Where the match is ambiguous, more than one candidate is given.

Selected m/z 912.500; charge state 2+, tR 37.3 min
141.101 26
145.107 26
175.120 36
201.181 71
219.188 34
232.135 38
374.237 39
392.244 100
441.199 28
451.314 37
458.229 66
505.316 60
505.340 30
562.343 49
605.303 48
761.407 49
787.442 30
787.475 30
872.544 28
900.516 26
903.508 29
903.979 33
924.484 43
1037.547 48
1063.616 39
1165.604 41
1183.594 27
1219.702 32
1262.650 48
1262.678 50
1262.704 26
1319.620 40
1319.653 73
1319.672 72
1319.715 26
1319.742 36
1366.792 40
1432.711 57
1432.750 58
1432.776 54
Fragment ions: 175.12 = y1+ +R, 458.23 = y4+ +PEG, 605.30 = y5+ +F, 761.41 = y7+ +GV, 1037.55 = y9+ +LY, 1165.60 = y10+ +Q, 1262.65 = y11+ +P, 1319.67 = y12+ +G, 1432.75 = y13+ +L, 392.24 = b1+ +[iTRAQ8plex]-S, 562.34 = b3+ +LG, 787.48 = b5+ +PQ, 1063.62 = b7+ +LY, 1219.70 = b9+ +GV, 1366.79 = b10+ +F, 903.51 = precursor-H2O++, 903.98 = precursor-NH3++
Possible peptides:
1) [iTRAQ8plex]-SLGPQLYGVFPEGR (0.99)
Modified residues: an iTRAQ 8-plex tag on the N-terminus | Theoretical neutral mass: 1822.9884 Da | Matched intensity: 47% | Backbone bonds with an ion: 9 of 13 | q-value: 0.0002 | From protein: ethanolamine kinase (CHKB, A0ABI7Z9S7) | Residues: 130-143 | Measured neutral mass: 1822.985 Da | Residues whose order the peaks leave open: L6-Y7, G8-V9, P11-G13

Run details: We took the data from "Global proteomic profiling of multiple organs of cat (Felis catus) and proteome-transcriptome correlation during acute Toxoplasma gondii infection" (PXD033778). The sample was prepared from Felis catus. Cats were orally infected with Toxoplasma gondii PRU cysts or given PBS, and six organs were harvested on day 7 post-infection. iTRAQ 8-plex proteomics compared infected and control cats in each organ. Experimental condition: time: 7 days post-infection. Protease: trypsin. Spectra from TripleTOF 5600.